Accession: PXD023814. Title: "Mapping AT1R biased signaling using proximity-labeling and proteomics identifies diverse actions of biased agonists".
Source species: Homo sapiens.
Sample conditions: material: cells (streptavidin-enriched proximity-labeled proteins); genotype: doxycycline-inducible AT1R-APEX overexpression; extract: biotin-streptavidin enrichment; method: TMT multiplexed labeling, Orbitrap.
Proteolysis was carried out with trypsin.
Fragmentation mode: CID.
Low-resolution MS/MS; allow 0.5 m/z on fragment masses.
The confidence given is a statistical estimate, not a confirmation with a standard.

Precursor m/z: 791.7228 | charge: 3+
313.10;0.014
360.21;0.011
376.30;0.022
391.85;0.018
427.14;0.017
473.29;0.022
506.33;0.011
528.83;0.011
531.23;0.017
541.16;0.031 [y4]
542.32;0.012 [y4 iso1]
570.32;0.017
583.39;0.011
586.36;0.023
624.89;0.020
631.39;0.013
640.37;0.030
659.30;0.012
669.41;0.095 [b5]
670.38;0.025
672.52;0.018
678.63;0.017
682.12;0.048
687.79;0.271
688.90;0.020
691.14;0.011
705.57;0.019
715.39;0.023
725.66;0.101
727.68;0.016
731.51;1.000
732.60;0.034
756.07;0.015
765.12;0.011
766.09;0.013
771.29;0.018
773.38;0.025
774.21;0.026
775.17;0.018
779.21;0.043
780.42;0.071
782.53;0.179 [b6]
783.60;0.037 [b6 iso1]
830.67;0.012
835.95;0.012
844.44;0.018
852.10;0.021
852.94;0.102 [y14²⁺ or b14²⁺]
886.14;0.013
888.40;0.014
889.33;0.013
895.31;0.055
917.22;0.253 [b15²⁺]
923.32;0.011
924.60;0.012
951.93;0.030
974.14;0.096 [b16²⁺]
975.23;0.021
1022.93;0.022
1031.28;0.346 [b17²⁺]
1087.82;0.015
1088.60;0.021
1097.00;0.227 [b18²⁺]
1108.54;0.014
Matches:
1) [TMT6plex]-LGGIVLPNDGQC[Carbamidomethyl]HLENNMY (prob. 99%)
PTMs: a TMT 6/10/11-plex tag on the N-terminus and carbamidomethylation on C12 | Mass error: +0.4 ppm | Share of listed intensity explained: 36% | Bonds covered: 6 of 18 | From protein: Integrin beta-1 (ITGB1, P05556) | Location: 290-308 | Organism: Homo sapiens | Neutral mass: 2372.147 Da | Specificity: one end was not made by the enzyme